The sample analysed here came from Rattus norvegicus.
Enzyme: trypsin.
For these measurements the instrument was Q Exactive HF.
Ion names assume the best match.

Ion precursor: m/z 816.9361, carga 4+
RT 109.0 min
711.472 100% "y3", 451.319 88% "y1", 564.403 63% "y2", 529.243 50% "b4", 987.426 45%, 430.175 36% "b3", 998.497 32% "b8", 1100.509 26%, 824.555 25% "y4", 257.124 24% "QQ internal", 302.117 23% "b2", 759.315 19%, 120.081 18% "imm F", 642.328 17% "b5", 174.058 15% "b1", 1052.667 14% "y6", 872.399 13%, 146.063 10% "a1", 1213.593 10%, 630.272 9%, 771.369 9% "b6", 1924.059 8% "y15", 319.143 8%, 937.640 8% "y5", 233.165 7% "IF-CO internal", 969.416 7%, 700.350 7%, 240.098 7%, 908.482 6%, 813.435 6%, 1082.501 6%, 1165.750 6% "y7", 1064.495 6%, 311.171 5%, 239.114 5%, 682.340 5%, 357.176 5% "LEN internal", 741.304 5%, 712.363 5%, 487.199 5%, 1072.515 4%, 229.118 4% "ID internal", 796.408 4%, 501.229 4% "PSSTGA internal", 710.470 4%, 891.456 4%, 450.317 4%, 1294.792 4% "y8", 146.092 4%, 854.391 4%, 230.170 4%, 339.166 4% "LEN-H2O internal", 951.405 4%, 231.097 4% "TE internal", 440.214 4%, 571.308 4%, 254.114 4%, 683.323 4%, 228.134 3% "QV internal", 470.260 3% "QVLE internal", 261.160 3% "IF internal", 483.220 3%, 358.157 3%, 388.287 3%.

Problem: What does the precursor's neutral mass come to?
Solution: Taking the proton mass 1.00728 off the m/z and then multiplying by 4 gives 3263.715 Da.

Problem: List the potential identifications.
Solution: [Acetyl]-MQQVLENLTELPSSTGAEEIDLIFLK[TMTpro], firm

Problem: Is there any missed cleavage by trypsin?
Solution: No.

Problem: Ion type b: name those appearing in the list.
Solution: b1, b2, b3, b4, b5, b6 and b8.

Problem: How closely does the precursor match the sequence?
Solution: Taking 816.9366 as the calculated m/z, the error equals -0.6 ppm.